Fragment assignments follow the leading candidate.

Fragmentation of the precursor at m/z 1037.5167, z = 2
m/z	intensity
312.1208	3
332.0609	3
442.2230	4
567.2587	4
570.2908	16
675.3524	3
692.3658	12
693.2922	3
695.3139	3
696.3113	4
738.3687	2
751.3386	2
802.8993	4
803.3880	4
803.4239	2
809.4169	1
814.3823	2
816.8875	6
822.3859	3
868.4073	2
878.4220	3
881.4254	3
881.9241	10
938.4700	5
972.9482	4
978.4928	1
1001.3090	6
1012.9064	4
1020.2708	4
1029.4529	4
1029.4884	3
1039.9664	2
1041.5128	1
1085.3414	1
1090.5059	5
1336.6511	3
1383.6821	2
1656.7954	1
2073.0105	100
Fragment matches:
  692.3658 y6
  878.4220 y8 +GE
  1336.6511 y13
  816.8875 y16 2+ +QPA
  442.2230 b4
  570.2908 b5 +Q
  738.3687 b7 +PA
  809.4169 b8 +A
  675.3524 y6-NH3
  803.3880 y7-H2O
Peptide call: EAIQQPAASSNVGEPEPPPR
Estimated confidence: 90%
Runners-up: none close
Elemental formula: C88H140N26O32; Calculated monoisotopic mass: 2073.0127 Da; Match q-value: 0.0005; Order taken from the database: E1-Q4, P6-A7, S9-V12, G13-E14, P15-R20

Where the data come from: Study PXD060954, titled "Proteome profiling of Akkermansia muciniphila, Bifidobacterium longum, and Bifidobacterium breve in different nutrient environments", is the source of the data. The sample comes from Akkermansia muciniphila ATCC BAA-835. Sample details: strain: ATCC BAA-835; treatment: monoculture; medium: BHI base medium; material: cell pellet; time: 24 h. The digest was prepared with trypsin. Mass spectrometer: timsTOF Pro.